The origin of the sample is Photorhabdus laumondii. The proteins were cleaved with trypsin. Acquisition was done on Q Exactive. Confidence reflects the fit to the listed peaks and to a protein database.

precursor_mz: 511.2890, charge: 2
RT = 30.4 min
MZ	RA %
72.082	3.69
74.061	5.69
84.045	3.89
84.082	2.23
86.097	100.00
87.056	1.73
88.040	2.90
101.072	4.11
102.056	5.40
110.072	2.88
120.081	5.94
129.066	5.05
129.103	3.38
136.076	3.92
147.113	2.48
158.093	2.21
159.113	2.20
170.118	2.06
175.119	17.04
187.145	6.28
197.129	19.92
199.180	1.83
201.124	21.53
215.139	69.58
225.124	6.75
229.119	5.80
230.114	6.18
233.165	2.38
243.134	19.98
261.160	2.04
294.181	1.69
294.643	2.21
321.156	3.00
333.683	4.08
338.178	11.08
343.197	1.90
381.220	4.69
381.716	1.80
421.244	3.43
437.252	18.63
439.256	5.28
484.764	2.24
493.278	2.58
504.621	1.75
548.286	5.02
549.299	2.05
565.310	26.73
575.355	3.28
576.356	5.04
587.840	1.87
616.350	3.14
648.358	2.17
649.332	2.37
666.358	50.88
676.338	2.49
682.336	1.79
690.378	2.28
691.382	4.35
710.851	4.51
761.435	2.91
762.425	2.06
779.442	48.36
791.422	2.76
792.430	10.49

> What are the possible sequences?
{"EILTQVYR": 0.99}

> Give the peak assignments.
86.097 = immonium L/I | 215.139 = a2 | 666.358 = y5 | 779.442 = y6 | 565.310 = y4 | 243.134 = b2 | 437.252 = y3 | 175.119 = y1 | 225.124 = b2-H2O | 230.114 = internal TQ | 74.061 = immonium T | 102.056 = a1 | 439.256 = b4-H2O | 548.286 = y4-NH3 | 381.220 = y6-H2O++ | 101.072 = immonium Q | 333.683 = y5++ | 136.076 = immonium Y | 84.045 = immonium E-H2O | 72.082 = immonium V | 321.156 = y2-NH3 | 761.435 = y6-H2O | 649.332 = y5-NH3 | 158.093 = y1-NH3 | 762.425 = y6-H2O isotope | 549.299 = y4-NH3 isotope | 343.197 = internal LTQ | 381.716 = y6-H2O++ isotope